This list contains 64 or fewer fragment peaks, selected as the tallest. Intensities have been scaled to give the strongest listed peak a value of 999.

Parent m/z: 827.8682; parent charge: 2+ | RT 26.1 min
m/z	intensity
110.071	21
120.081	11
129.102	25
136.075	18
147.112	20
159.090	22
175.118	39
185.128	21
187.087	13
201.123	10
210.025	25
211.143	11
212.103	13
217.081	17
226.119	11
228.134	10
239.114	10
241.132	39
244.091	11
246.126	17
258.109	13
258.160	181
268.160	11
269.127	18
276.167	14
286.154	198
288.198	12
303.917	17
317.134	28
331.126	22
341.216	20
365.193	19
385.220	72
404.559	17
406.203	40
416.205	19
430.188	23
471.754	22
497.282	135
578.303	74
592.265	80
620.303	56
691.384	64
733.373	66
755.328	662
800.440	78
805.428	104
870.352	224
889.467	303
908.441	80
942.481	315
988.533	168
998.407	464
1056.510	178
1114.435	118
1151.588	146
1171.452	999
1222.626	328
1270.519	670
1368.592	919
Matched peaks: y(1) at 175.118 | y(4) at 406.203 | y(6) at 592.265 | y(7) at 755.328 | y(8) at 870.352 | y(10) at 1114.435 | y(11) at 1171.452 | y(12) at 1270.519 | b(2) at 286.154 | b(3) at 385.220 | a(2) at 258.160 | internal GEG at 244.091 | internal GEGS at 331.126 | immonium Y at 136.075 | immonium W at 159.090
Leading candidate: WVVVGDEN(deam)YGEGSSR
Confidence: near certain, 99%
Modified residues: deamidation on N8 | Chemical formula: C71H103N19O27 | Monoisotopic mass: 1653.7271 Da | Bonds covered: 9 of 14 | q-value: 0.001 | Measured neutral mass: 1653.722 Da | Order not shown by the fragments: W1-V2, D6-E7, G10-E11, G12-S14

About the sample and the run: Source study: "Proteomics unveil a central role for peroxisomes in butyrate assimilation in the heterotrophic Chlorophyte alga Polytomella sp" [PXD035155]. Sample from Polytomella sp. SAG 198.80. Conditions of this sample: strain: SAG 198.80; material: cells; medium: HBP medium with butyrate (1 gC/L); time: exponential growth phase. Protease for the digest: trypsin. Instrument used: Q Exactive HF.